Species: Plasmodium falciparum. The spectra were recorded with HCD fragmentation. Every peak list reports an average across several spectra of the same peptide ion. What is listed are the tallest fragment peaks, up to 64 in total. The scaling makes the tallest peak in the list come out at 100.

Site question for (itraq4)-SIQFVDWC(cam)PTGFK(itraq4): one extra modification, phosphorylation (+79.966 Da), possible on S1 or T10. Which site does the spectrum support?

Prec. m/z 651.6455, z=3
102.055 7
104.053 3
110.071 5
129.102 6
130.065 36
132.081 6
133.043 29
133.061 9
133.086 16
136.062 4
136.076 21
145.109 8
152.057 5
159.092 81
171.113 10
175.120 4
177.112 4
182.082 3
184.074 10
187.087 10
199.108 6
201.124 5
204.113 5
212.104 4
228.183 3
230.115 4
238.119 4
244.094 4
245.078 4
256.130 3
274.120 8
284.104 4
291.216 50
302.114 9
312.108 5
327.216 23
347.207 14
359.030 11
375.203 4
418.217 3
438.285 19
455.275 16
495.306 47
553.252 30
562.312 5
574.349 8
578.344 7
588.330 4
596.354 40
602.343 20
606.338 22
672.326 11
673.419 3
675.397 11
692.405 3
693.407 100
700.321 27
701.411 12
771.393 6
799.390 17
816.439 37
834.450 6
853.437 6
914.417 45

Compatible with y_4 at 596.354, y_5 at 693.407 and b_6 at 914.417: S1. Not compatible: T10. The peptide is (itraq4)-S(ph)IQFVDWC(cam)PTGFK(itraq4); the site is S1.

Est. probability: 0.99
Fragment matches:
ion	m/z
imm C(cam)	133.04
tag ion	145.11
imm W	159.09
int PT-CO	171.11
int PT	199.11
int PTG-H2O	238.12
int PTG	256.13
int DW-CO	274.12
y_1	291.22
int DW	302.11
b_1	312.11
b_2-H3PO4	327.22
y_5 2+	347.21
int QFV	375.20
y_6-H2O 2+	418.22
y_2	438.29
b_3-H3PO4	455.28
y_3	495.31
b_3	553.25
y_4-H2O	578.34
y_4	596.35
b_4-H3PO4	602.34
a_4	672.33
y_5-H2O	675.40
y_5	693.41
b_4	700.32
b_5-H3PO4	701.41
a_5	771.39
b_5	799.39
b_6-H3PO4	816.44
y_6	853.44
b_6	914.42